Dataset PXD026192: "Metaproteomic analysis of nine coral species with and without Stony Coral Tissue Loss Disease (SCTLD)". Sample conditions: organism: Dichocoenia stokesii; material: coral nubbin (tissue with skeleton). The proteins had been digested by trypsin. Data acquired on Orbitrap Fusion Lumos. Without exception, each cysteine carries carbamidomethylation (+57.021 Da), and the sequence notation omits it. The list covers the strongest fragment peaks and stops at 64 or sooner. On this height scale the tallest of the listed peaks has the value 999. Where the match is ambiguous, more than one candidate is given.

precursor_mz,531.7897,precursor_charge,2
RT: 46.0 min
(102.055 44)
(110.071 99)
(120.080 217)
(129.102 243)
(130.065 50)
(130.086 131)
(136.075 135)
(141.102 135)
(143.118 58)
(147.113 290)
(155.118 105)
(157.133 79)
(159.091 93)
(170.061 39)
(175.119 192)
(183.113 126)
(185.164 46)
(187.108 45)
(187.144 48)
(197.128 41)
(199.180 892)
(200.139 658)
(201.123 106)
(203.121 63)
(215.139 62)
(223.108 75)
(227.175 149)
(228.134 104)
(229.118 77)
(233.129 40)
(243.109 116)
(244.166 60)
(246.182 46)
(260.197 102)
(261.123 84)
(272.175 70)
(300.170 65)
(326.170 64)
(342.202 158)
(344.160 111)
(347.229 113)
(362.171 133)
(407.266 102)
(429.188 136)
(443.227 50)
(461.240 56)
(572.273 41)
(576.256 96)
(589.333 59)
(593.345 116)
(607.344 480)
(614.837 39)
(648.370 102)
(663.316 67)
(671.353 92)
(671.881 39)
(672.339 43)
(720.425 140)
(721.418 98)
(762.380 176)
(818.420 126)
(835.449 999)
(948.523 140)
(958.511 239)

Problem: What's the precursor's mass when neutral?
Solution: Subtract 1.00728 from the m/z and multiply the result by 2: 1061.565 Da.

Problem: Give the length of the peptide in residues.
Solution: 8 residues.

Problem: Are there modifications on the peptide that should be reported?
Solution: No, none.

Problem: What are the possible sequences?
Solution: NINQWFIK (0.99)

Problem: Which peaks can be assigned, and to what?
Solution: y6 835.449, a2 200.139, y1 147.113, y1-H2O 129.102, imm F 120.080, y7 948.523, internal NQW 429.188, y1-NH3 130.086, y6-NH3 818.420, y4 593.345, b2 228.134, y3 407.266, y2 260.197, internal NQWF 576.256, imm W 159.091

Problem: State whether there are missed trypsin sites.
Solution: The peptide contains none.

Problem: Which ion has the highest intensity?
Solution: m/z: 835.449 | Ion: y6 | Description: the last 6 residues (NQWFIK), charge 1+

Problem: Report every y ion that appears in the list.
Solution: y1, y2, y3, y4, y6 and y7.

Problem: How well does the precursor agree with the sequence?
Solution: The m/z calculates to 531.7902, so the error is -0.9 ppm.